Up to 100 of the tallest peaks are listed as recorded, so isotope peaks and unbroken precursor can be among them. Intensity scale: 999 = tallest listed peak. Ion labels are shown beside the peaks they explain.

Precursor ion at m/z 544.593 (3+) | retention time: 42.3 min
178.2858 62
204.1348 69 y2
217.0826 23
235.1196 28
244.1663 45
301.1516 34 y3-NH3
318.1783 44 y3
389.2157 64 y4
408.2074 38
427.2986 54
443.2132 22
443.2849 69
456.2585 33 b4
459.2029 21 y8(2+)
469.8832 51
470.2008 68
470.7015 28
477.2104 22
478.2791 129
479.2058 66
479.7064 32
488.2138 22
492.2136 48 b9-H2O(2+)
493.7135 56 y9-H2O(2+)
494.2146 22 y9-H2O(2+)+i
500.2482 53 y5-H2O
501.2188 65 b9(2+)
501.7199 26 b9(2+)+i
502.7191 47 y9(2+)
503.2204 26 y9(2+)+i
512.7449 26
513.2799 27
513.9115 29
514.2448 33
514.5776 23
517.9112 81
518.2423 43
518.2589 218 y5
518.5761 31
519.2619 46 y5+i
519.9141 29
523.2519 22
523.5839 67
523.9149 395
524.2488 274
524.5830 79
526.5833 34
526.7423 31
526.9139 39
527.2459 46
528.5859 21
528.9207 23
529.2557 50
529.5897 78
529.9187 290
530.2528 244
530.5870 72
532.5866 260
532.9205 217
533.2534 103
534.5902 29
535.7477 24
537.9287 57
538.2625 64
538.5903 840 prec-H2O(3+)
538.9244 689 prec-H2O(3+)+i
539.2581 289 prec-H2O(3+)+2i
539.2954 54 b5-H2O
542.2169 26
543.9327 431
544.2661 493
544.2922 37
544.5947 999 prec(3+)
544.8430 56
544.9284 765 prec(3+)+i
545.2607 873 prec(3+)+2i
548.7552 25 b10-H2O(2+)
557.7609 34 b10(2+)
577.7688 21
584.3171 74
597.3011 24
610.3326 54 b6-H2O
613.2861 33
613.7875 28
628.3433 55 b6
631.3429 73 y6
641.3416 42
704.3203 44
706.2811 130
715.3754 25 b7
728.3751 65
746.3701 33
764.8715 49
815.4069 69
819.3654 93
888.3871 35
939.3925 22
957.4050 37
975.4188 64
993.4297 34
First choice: LRGETASFDIEANGK plus an aluminium ion in place of three protons (+23.958 Da), site not determined
Probability correct: 0.90
Taxon: Escherichia coli
Precursor neutral mass: 1630.757 Da

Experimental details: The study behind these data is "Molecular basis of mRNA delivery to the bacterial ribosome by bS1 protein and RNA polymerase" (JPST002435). The sample was prepared from Escherichia coli. The sample was digested using trypsin. Fragmentation by HCD; spectra measured on Orbitrap Fusion Lumos.